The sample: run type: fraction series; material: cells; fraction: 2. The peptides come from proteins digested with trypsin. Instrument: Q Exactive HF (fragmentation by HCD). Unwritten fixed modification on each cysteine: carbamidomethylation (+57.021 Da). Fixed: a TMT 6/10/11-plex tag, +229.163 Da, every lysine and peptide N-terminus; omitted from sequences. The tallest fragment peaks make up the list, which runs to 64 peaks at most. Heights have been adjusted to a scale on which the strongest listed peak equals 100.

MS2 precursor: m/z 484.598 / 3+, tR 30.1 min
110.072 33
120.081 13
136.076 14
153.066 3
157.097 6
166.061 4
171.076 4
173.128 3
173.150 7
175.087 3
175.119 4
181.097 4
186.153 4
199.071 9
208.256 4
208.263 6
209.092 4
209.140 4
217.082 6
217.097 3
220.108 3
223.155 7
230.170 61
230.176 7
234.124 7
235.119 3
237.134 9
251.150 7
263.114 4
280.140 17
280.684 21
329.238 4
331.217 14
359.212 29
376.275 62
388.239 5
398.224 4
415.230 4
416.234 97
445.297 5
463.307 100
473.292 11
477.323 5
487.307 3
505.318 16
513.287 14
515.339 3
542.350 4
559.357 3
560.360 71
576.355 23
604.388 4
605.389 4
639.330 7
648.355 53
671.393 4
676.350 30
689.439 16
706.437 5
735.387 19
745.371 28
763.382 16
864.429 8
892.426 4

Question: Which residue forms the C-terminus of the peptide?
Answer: Lysine, written K.

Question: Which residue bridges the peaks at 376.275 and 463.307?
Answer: Observed difference: 87.032. Matching residue: serine (S). Residue mass: 87.032.

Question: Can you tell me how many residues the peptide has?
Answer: The peptide has 9 residues.

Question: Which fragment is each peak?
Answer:
mz,ion
376.275,y1+ +K
463.307,y2+ +S
560.360,y3+ +P
280.684,y3++
359.212,b1+ +E
416.234,b2+ +G
513.287,b3+ +P
676.350,b4+ +Y
763.382,b5+ +S
892.426,b6+ +E
445.297,y2-H2O+
223.155,y2-H2O++
542.350,y3-H2O+
671.393,y4-H2O+
398.224,b2-H2O+
745.371,b5-H2O+
331.217,a1+
388.239,a2+
648.355,a4+
735.387,a5+
864.429,a6+
199.071,int. SE-H2O
217.082,int. SE
136.076,imm Y
230.170,whole tag

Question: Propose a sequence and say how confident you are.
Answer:
1. EGPYSEPSK 0.99

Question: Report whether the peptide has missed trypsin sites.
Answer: No site was missed.

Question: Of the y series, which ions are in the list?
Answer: y1, y2 and y3.

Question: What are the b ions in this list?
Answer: b1, b2, b3, b4, b5 and b6.

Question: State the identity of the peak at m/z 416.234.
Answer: It is b2+ at m/z 416.234: the first 2 residues (EG), charge 1+.